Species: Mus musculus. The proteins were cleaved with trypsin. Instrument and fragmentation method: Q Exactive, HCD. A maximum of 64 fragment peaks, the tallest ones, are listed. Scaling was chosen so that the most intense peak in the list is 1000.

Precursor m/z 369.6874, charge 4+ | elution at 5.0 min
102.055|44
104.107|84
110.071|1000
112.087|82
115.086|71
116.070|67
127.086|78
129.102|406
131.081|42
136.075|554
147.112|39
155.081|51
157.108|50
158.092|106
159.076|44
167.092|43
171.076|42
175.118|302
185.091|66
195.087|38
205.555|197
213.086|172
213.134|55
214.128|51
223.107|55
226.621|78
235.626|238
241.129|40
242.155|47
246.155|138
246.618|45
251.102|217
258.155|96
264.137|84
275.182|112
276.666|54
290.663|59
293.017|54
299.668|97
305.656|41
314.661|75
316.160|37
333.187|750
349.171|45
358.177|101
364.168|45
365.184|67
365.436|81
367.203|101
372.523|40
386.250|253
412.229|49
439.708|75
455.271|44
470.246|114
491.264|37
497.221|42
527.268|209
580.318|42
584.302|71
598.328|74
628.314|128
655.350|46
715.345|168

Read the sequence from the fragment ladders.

The precursor has m/z 369.6874 and charge 4+, which gives a neutral mass of 1474.720 Da.

y series from the C-terminal end, starting value H2O + H+ (19.018):
y1 175.118: +156.100 = R
y2 246.155: +71.037 = A
y3 333.187: +87.032 = S
y4 470.246: +137.059 = H
y5 527.268: +57.022 = G
y6 628.314: +101.046 = T
y7 715.345: +87.031 = S
From the final y ion to the full peptide (MH+): 760.38 = a gap that this step does not resolve

Reading the b ions from the N-terminus, with a proton (1.007) as the start:
b2 258.155: +257.148 = perhaps E + K, or R + T (order unknown)
b3 386.250: +128.095 = K
b5 598.328: +212.078 = perhaps D + P (order unknown)

Across the two ladders, b 598.328 to the complement of y 715.345: 163.06 = Y

Partial sequence: [257.148]K[212.078]YSTGHSAR.

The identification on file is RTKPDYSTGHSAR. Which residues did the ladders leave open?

Gap 257.148 -> RT (257.149)
Gap 212.078 -> PD (212.080)
Total: 1474.728 Da calculated, 1474.720 Da from the precursor.

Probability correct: 99%
Annotated peaks: 175.118 y1+; 246.155 y2+; 333.187 y3+; 470.246 y4+; 235.626 y4++; 527.268 y5+; 264.137 y5++; 628.314 y6+; 314.661 y6++; 715.345 y7+; 358.177 y7++; 439.708 y8++; 497.221 y9++; 364.168 y10+++; 258.155 b2+; 386.250 b3+; 242.155 b4++; 598.328 b5+; 299.668 b5++; 157.108 y1-H2O+; 158.092 y1-NH3+; 316.160 y3-NH3+; 226.621 y4-H2O++; 305.656 y6-H2O++; 349.171 y7-H2O++; 241.129 b2-NH3+; 580.318 b5-H2O+; 290.663 b5-H2O++; 365.184 precursor-H2O++++; 131.081 internal TG-CO; 159.076 internal TG; 167.092 internal GH-CO; 185.091 internal PD-CO; 195.087 internal GH; 213.086 internal PD; 223.107 internal YS-CO; 251.102 internal YS; 110.071 H immonium; 112.087 R-NH3 immonium; 136.075 Y immonium; 365.436 precursor-H2O++++ isotope